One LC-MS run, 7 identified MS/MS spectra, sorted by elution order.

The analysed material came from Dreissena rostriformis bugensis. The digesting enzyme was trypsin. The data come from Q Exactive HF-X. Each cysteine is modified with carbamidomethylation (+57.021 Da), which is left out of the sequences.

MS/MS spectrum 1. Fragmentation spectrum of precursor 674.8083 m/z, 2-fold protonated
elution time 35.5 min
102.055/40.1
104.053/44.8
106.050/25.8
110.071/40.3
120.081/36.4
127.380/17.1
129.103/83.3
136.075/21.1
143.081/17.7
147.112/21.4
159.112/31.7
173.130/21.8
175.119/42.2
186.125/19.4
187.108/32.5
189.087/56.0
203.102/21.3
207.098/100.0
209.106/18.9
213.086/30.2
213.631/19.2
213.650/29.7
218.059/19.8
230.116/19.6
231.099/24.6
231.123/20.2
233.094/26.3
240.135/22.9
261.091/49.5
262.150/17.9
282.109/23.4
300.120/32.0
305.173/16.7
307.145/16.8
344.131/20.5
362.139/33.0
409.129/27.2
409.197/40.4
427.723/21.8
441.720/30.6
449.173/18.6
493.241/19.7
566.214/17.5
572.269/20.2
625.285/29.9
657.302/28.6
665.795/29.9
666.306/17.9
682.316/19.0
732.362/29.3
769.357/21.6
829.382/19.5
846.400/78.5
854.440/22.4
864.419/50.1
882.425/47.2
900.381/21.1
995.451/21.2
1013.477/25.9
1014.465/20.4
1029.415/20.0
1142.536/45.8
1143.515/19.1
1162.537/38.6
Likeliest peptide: GKHTEESIMETS (0.99)
PTMs: none; Calculated mass: 1347.5976 Da; Error: +3.3 ppm; Intensity explained: 37%
Fragment assignments:
102.055/40.1 <E immonium>
104.053/44.8 <M immonium>
106.050/25.8 <y1>
110.071/40.3 <H immonium>
120.081/36.4 <?>
127.380/17.1 <?>
129.103/83.3 <?>
136.075/21.1 <?>
143.081/17.7 <?>
147.112/21.4 <?>
159.112/31.7 <?>
173.130/21.8 <?>
175.119/42.2 <?>
186.125/19.4 <b2>
187.108/32.5 <?>
189.087/56.0 <y2-H2O>
203.102/21.3 <?>
207.098/100.0 <y2>
209.106/18.9 <?>
213.086/30.2 <?>
213.631/19.2 <?>
213.650/29.7 <?>
218.059/19.8 <?>
230.116/19.6 <?>
231.099/24.6 <?>
231.123/20.2 <?>
233.094/26.3 <?>
240.135/22.9 <?>
261.091/49.5 <?>
262.150/17.9 <?>
282.109/23.4 <?>
300.120/32.0 <?>
305.173/16.7 <b3-H2O>
307.145/16.8 <?>
344.131/20.5 <int(MET-H2O)>
362.139/33.0 <int(MET)>
409.129/27.2 <?>
409.197/40.4 <?>
427.723/21.8 <?>
441.720/30.6 <b8++>
449.173/18.6 <y4-H2O>
493.241/19.7 <?>
566.214/17.5 <?>
572.269/20.2 <?>
625.285/29.9 <?>
657.302/28.6 <?>
665.795/29.9 <parent-H2O++>
666.306/17.9 <parent-NH3++>
682.316/19.0 <b6>
732.362/29.3 <?>
769.357/21.6 <b7>
829.382/19.5 <?>
846.400/78.5 <?>
854.440/22.4 <a8>
864.419/50.1 <b8-H2O>
882.425/47.2 <b8>
900.381/21.1 <?>
995.451/21.2 <b9-H2O>
1013.477/25.9 <b9>
1014.465/20.4 <?>
1029.415/20.0 <?>
1142.536/45.8 <?>
1143.515/19.1 <?>
1162.537/38.6 <?>

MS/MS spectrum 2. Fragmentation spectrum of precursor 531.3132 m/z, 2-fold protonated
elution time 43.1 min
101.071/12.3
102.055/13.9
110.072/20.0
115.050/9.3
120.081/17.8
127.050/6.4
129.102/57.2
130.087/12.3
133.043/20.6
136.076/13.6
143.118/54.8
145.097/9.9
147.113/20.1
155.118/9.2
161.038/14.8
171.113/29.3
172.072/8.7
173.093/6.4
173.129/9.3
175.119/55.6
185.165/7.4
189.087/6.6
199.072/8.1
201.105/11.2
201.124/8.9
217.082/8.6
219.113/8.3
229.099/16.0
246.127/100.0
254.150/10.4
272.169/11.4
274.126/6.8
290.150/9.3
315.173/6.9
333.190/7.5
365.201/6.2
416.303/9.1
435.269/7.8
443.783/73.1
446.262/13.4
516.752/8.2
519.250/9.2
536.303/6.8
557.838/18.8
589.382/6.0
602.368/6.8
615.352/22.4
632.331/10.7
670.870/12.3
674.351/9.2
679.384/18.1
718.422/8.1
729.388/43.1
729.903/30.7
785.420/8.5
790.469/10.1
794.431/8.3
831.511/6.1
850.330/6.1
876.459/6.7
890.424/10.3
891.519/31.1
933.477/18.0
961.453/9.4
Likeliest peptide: AVTSDKLSLK (0.90)
PTMs: none; Calculated mass: 1060.6128 Da; Error: -0.9 ppm; Intensity explained: 22%
Fragment assignments:
101.071/12.3 <?>
102.055/13.9 <?>
110.072/20.0 <?>
115.050/9.3 <?>
120.081/17.8 <?>
127.050/6.4 <?>
129.102/57.2 <y1-H2O>
130.087/12.3 <y1-NH3>
133.043/20.6 <?>
136.076/13.6 <?>
143.118/54.8 <a2>
145.097/9.9 <?>
147.113/20.1 <y1>
155.118/9.2 <?>
161.038/14.8 <?>
171.113/29.3 <b2>
172.072/8.7 <?>
173.093/6.4 <?>
173.129/9.3 <?>
175.119/55.6 <?>
185.165/7.4 <?>
189.087/6.6 <?>
199.072/8.1 <?>
201.105/11.2 <?>
201.124/8.9 <?>
217.082/8.6 <?>
219.113/8.3 <?>
229.099/16.0 <?>
246.127/100.0 <?>
254.150/10.4 <b3-H2O>
272.169/11.4 <?>
274.126/6.8 <?>
290.150/9.3 <?>
315.173/6.9 <?>
333.190/7.5 <?>
365.201/6.2 <?>
416.303/9.1 <?>
435.269/7.8 <?>
443.783/73.1 <?>
446.262/13.4 <y8++>
516.752/8.2 <?>
519.250/9.2 <?>
536.303/6.8 <?>
557.838/18.8 <?>
589.382/6.0 <?>
602.368/6.8 <?>
615.352/22.4 <?>
632.331/10.7 <?>
670.870/12.3 <?>
674.351/9.2 <?>
679.384/18.1 <?>
718.422/8.1 <?>
729.388/43.1 <?>
729.903/30.7 <?>
785.420/8.5 <?>
790.469/10.1 <y7>
794.431/8.3 <?>
831.511/6.1 <?>
850.330/6.1 <?>
876.459/6.7 <?>
890.424/10.3 <?>
891.519/31.1 <y8>
933.477/18.0 <?>
961.453/9.4 <?>

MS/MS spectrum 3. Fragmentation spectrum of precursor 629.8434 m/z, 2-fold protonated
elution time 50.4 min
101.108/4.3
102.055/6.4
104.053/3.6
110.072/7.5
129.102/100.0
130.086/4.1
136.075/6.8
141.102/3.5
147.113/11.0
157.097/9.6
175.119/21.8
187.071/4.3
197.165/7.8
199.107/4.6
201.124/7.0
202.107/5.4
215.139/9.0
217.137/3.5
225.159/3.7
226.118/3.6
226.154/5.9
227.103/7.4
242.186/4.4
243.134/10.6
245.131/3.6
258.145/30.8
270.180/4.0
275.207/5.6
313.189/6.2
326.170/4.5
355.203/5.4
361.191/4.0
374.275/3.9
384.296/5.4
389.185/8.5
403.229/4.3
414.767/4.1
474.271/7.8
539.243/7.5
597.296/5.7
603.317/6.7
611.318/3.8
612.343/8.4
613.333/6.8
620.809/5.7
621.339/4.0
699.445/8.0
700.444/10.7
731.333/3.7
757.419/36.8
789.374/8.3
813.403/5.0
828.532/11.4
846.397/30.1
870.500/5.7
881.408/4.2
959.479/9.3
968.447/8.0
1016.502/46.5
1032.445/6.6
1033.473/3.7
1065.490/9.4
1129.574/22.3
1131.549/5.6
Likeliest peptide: KLGLGGEEVAER picked at isotope +1 (0.90)
PTMs: none; Calculated mass: 1256.6725 Da; Intensity explained: 26%
Fragment assignments:
101.108/4.3 <a1>
102.055/6.4 <E immonium>
104.053/3.6 <?>
110.072/7.5 <?>
129.102/100.0 <?>
130.086/4.1 <?>
136.075/6.8 <?>
141.102/3.5 <?>
147.113/11.0 <?>
157.097/9.6 <?>
175.119/21.8 <y1>
187.071/4.3 <?>
197.165/7.8 <?>
199.107/4.6 <?>
201.124/7.0 <?>
202.107/5.4 <?>
215.139/9.0 <?>
217.137/3.5 <?>
225.159/3.7 <b2-NH3>
226.118/3.6 <?>
226.154/5.9 <?>
227.103/7.4 <?>
242.186/4.4 <b2>
243.134/10.6 <?>
245.131/3.6 <?>
258.145/30.8 <?>
270.180/4.0 <?>
275.207/5.6 <?>
313.189/6.2 <?>
326.170/4.5 <?>
355.203/5.4 <?>
361.191/4.0 <?>
374.275/3.9 <?>
384.296/5.4 <?>
389.185/8.5 <?>
403.229/4.3 <?>
414.767/4.1 <?>
474.271/7.8 <y4>
539.243/7.5 <?>
597.296/5.7 <?>
603.317/6.7 <?>
611.318/3.8 <?>
612.343/8.4 <?>
613.333/6.8 <?>
620.809/5.7 <?>
621.339/4.0 <?>
699.445/8.0 <?>
700.444/10.7 <?>
731.333/3.7 <?>
757.419/36.8 <?>
789.374/8.3 <y7>
813.403/5.0 <?>
828.532/11.4 <?>
846.397/30.1 <y8>
870.500/5.7 <?>
881.408/4.2 <?>
959.479/9.3 <y9>
968.447/8.0 <?>
1016.502/46.5 <y10>
1032.445/6.6 <?>
1033.473/3.7 <?>
1065.490/9.4 <?>
1129.574/22.3 <y11>
1131.549/5.6 <?>

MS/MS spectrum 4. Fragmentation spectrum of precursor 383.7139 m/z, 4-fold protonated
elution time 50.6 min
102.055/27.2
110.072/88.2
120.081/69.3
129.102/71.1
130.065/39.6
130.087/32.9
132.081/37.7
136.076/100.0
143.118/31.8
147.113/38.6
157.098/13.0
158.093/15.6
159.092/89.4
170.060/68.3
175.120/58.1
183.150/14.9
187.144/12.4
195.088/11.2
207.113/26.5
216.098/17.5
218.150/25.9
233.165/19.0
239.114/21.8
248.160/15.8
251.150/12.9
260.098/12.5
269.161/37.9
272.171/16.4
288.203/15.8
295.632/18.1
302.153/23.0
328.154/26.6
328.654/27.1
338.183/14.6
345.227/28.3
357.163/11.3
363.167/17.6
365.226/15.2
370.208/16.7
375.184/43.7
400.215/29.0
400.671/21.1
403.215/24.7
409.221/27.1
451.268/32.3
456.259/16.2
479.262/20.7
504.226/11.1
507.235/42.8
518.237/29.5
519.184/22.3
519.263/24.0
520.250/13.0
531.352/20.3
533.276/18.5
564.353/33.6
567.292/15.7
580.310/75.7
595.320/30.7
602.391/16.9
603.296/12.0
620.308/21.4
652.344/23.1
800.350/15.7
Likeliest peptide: HQVTHITLEQGIR (0.90)
PTMs: none; Calculated mass: 1530.8267 Da; Error: -0.1 ppm; Intensity explained: 18%
Fragment assignments:
102.055/27.2 <E immonium>
110.072/88.2 <H immonium>
120.081/69.3 <?>
129.102/71.1 <?>
130.065/39.6 <?>
130.087/32.9 <?>
132.081/37.7 <?>
136.076/100.0 <?>
143.118/31.8 <?>
147.113/38.6 <?>
157.098/13.0 <?>
158.093/15.6 <y1-NH3>
159.092/89.4 <?>
170.060/68.3 <?>
175.120/58.1 <y1>
183.150/14.9 <?>
187.144/12.4 <?>
195.088/11.2 <?>
207.113/26.5 <?>
216.098/17.5 <?>
218.150/25.9 <?>
233.165/19.0 <?>
239.114/21.8 <?>
248.160/15.8 <?>
251.150/12.9 <?>
260.098/12.5 <?>
269.161/37.9 <?>
272.171/16.4 <?>
288.203/15.8 <y2>
295.632/18.1 <?>
302.153/23.0 <b5++>
328.154/26.6 <?>
328.654/27.1 <?>
338.183/14.6 <?>
345.227/28.3 <y3>
357.163/11.3 <?>
363.167/17.6 <?>
365.226/15.2 <?>
370.208/16.7 <?>
375.184/43.7 <?>
400.215/29.0 <b7-H2O++>
400.671/21.1 <?>
403.215/24.7 <?>
409.221/27.1 <b7++>
451.268/32.3 <?>
456.259/16.2 <y4-NH3>
479.262/20.7 <?>
504.226/11.1 <?>
507.235/42.8 <?>
518.237/29.5 <?>
519.184/22.3 <?>
519.263/24.0 <?>
520.250/13.0 <?>
531.352/20.3 <?>
533.276/18.5 <?>
564.353/33.6 <?>
567.292/15.7 <?>
580.310/75.7 <?>
595.320/30.7 <?>
602.391/16.9 <?>
603.296/12.0 <b5>
620.308/21.4 <?>
652.344/23.1 <?>
800.350/15.7 <?>

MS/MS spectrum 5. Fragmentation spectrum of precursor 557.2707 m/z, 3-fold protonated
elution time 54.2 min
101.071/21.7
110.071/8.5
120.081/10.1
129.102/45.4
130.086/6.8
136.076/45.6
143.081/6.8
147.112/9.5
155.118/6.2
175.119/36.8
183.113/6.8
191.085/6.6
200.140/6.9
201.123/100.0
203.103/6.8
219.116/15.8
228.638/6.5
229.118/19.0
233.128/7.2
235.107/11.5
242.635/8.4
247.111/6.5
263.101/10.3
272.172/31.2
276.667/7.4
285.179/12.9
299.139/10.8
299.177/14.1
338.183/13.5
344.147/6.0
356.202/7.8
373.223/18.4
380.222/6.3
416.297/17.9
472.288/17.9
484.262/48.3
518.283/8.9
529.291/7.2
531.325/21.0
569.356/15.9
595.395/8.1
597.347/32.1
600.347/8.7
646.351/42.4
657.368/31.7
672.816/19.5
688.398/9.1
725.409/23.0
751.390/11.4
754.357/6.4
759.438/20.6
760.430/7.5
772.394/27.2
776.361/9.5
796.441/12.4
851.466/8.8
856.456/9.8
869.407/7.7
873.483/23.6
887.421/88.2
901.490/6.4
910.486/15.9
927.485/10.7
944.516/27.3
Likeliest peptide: M(ox)VICDPSYAQDKVK (0.90)
PTMs: oxidation on M1; Calculated mass: 1668.7851 Da; Error: +3.1 ppm; Intensity explained: 16%
Fragment assignments:
101.071/21.7 <Q immonium>
110.071/8.5 <?>
120.081/10.1 <?>
129.102/45.4 <y1-H2O>
130.086/6.8 <y1-NH3>
136.076/45.6 <Y immonium>
143.081/6.8 <?>
147.112/9.5 <y1>
155.118/6.2 <?>
175.119/36.8 <?>
183.113/6.8 <b2-CH4SO>
191.085/6.6 <?>
200.140/6.9 <?>
201.123/100.0 <?>
203.103/6.8 <?>
219.116/15.8 <a2>
228.638/6.5 <?>
229.118/19.0 <?>
233.128/7.2 <?>
235.107/11.5 <?>
242.635/8.4 <?>
247.111/6.5 <b2>
263.101/10.3 <?>
272.172/31.2 <?>
276.667/7.4 <?>
285.179/12.9 <?>
299.139/10.8 <?>
299.177/14.1 <?>
338.183/13.5 <?>
344.147/6.0 <?>
356.202/7.8 <?>
373.223/18.4 <?>
380.222/6.3 <?>
416.297/17.9 <?>
472.288/17.9 <?>
484.262/48.3 <?>
518.283/8.9 <y9++>
529.291/7.2 <?>
531.325/21.0 <?>
569.356/15.9 <?>
595.395/8.1 <?>
597.347/32.1 <?>
600.347/8.7 <?>
646.351/42.4 <?>
657.368/31.7 <?>
672.816/19.5 <?>
688.398/9.1 <y6>
725.409/23.0 <?>
751.390/11.4 <?>
754.357/6.4 <?>
759.438/20.6 <?>
760.430/7.5 <?>
772.394/27.2 <?>
776.361/9.5 <?>
796.441/12.4 <?>
851.466/8.8 <y7>
856.456/9.8 <?>
869.407/7.7 <?>
873.483/23.6 <?>
887.421/88.2 <?>
901.490/6.4 <?>
910.486/15.9 <?>
927.485/10.7 <?>
944.516/27.3 <?>
Likely also present: ARQQLQANLDDLKR, charge 3, m/z 556.98; its peaks: 175.119 -> y1, 356.202 -> b3, 416.297 -> y3, 484.262 -> b4, 531.325 -> y4, 597.347 -> b5, 646.351 -> y5, 725.409 -> b6, 759.438 -> y6, 796.441 -> b7, 873.483 -> y7, 910.486 -> b8, 944.516 -> y8

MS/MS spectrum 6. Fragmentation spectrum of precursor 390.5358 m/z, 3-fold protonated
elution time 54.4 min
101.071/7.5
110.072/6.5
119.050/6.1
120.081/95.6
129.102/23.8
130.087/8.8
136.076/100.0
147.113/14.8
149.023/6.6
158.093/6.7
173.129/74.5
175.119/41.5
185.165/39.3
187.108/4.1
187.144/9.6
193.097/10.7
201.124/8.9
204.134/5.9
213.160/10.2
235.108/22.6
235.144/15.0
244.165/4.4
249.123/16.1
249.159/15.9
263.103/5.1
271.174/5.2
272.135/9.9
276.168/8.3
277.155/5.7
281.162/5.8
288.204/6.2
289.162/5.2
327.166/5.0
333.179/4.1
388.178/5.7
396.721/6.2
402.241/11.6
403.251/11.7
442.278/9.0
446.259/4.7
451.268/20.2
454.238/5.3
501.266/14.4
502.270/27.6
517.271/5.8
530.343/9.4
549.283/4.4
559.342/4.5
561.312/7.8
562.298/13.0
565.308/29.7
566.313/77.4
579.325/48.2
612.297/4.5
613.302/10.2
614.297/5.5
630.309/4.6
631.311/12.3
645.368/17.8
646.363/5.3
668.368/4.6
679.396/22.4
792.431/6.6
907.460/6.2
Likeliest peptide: YVDFDQVRK (0.99)
PTMs: none; Calculated mass: 1168.5877 Da; Error: -1.8 ppm; Intensity explained: 31%
Fragment assignments:
101.071/7.5 <Q immonium>
110.072/6.5 <?>
119.050/6.1 <?>
120.081/95.6 <F immonium>
129.102/23.8 <y1-H2O>
130.087/8.8 <y1-NH3>
136.076/100.0 <Y immonium>
147.113/14.8 <y1>
149.023/6.6 <?>
158.093/6.7 <?>
173.129/74.5 <?>
175.119/41.5 <?>
185.165/39.3 <?>
187.108/4.1 <?>
187.144/9.6 <?>
193.097/10.7 <?>
201.124/8.9 <?>
204.134/5.9 <?>
213.160/10.2 <?>
235.108/22.6 <?>
235.144/15.0 <a2>
244.165/4.4 <?>
249.123/16.1 <?>
249.159/15.9 <?>
263.103/5.1 <?>
271.174/5.2 <?>
272.135/9.9 <?>
276.168/8.3 <?>
277.155/5.7 <?>
281.162/5.8 <?>
288.204/6.2 <?>
289.162/5.2 <?>
327.166/5.0 <?>
333.179/4.1 <?>
388.178/5.7 <?>
396.721/6.2 <y6++>
402.241/11.6 <?>
403.251/11.7 <?>
442.278/9.0 <?>
446.259/4.7 <?>
451.268/20.2 <?>
454.238/5.3 <y7++>
501.266/14.4 <?>
502.270/27.6 <?>
517.271/5.8 <?>
530.343/9.4 <y4>
549.283/4.4 <?>
559.342/4.5 <?>
561.312/7.8 <?>
562.298/13.0 <?>
565.308/29.7 <?>
566.313/77.4 <?>
579.325/48.2 <?>
612.297/4.5 <?>
613.302/10.2 <?>
614.297/5.5 <?>
630.309/4.6 <?>
631.311/12.3 <?>
645.368/17.8 <y5>
646.363/5.3 <?>
668.368/4.6 <?>
679.396/22.4 <?>
792.431/6.6 <y6>
907.460/6.2 <y7>

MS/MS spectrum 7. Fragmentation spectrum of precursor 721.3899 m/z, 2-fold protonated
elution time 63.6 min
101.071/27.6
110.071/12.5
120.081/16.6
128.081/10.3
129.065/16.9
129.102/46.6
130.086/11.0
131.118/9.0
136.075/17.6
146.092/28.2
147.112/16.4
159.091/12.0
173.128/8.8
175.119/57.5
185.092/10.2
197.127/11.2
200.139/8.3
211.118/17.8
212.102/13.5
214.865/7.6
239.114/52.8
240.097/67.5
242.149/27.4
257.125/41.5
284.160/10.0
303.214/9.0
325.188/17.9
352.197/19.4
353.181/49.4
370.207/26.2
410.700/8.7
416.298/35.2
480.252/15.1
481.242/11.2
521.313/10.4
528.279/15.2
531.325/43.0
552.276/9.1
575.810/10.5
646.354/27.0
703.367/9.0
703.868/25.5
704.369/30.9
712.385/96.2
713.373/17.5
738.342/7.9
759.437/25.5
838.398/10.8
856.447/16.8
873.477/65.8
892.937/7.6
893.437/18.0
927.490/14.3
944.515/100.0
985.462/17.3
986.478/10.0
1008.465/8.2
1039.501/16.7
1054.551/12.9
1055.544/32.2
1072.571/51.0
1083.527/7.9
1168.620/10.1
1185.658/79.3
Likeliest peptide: QQLQANLDDLKR (0.99)
PTMs: none; Calculated mass: 1440.7685 Da; Error: -2.2 ppm; Intensity explained: 66%
Fragment assignments:
101.071/27.6 <a1>
110.071/12.5 <?>
120.081/16.6 <?>
128.081/10.3 <?>
129.065/16.9 <?>
129.102/46.6 <?>
130.086/11.0 <?>
131.118/9.0 <?>
136.075/17.6 <?>
146.092/28.2 <?>
147.112/16.4 <?>
159.091/12.0 <?>
173.128/8.8 <?>
175.119/57.5 <y1>
185.092/10.2 <?>
197.127/11.2 <?>
200.139/8.3 <?>
211.118/17.8 <?>
212.102/13.5 <?>
214.865/7.6 <?>
239.114/52.8 <b2-H2O>
240.097/67.5 <b2-NH3>
242.149/27.4 <int(QL)>
257.125/41.5 <b2>
284.160/10.0 <?>
303.214/9.0 <y2>
325.188/17.9 <?>
352.197/19.4 <b3-H2O>
353.181/49.4 <b3-NH3>
370.207/26.2 <b3>
410.700/8.7 <?>
416.298/35.2 <y3>
480.252/15.1 <b4-H2O>
481.242/11.2 <b4-NH3>
521.313/10.4 <?>
528.279/15.2 <y9-NH3++>
531.325/43.0 <y4>
552.276/9.1 <b5-NH3>
575.810/10.5 <?>
646.354/27.0 <y5>
703.367/9.0 <?>
703.868/25.5 <?>
704.369/30.9 <?>
712.385/96.2 <parent-H2O++>
713.373/17.5 <?>
738.342/7.9 <?>
759.437/25.5 <y6>
838.398/10.8 <?>
856.447/16.8 <y7-NH3>
873.477/65.8 <y7>
892.937/7.6 <?>
893.437/18.0 <?>
927.490/14.3 <y8-NH3>
944.515/100.0 <y8>
985.462/17.3 <?>
986.478/10.0 <?>
1008.465/8.2 <b9-H2O>
1039.501/16.7 <?>
1054.551/12.9 <?>
1055.544/32.2 <y9-NH3>
1072.571/51.0 <y9>
1083.527/7.9 <?>
1168.620/10.1 <y10-NH3>
1185.658/79.3 <y10>